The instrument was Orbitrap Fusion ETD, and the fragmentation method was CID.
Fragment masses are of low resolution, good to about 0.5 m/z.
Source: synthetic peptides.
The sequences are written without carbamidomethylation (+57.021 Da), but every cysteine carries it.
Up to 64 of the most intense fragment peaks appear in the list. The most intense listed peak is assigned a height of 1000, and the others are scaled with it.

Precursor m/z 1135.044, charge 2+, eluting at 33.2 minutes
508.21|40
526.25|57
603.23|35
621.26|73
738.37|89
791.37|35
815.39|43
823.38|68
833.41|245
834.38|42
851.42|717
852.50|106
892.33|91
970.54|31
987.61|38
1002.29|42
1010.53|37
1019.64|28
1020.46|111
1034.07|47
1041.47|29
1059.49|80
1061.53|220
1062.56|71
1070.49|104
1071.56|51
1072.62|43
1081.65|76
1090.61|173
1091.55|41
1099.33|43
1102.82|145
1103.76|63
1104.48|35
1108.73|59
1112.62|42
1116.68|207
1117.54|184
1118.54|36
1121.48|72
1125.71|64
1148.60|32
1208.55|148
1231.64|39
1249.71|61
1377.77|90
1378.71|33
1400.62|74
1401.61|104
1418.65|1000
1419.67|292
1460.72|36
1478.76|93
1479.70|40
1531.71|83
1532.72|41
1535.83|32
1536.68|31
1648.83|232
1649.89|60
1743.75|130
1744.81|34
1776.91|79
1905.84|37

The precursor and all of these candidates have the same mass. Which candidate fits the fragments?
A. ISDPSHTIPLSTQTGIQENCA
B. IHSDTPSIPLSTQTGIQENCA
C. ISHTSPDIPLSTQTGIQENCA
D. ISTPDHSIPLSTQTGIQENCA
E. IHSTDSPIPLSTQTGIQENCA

Choice C, ISHTSPDIPLSTQTGIQENCA. Matched b and y ions per candidate: 21 for A, 21 for B, 23 for C, 21 for D and 21 for E.

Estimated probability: 99%
Fragment matches: b5-H2O (508.21) | b5 (526.25) | y5-H2O (603.23) | y5 (621.26) | b7 (738.37) | y7 (791.37) | a8 (823.38) | b8-H2O (833.41) | b8 (851.42) | b8 iso1 (852.50) | y8 (892.33) | b19 2+ (1010.53) | y9 (1020.46) | b10 (1061.53) | b10 iso1 (1062.56) | b20 2+ (1090.61) | y10-NH3 (1104.48) | y10 (1121.48) | b11 (1148.60) | y11 (1208.55) | b12-H2O (1231.64) | b12 (1249.71) | b13 (1377.77) | b13 iso1 (1378.71) | y13-H2O (1400.62) | y13-NH3 (1401.61) | y13 (1418.65) | y13 iso1 (1419.67) | b14-H2O (1460.72) | b14 (1478.76) | b14 iso1 (1479.70) | y14 (1531.71) | y14 iso1 (1532.72) | b15 (1535.83) | b15 iso1 (1536.68) | b16 (1648.83) | b16 iso1 (1649.89) | y16 (1743.75) | y16 iso1 (1744.81) | b17 (1776.91) | b18 (1905.84)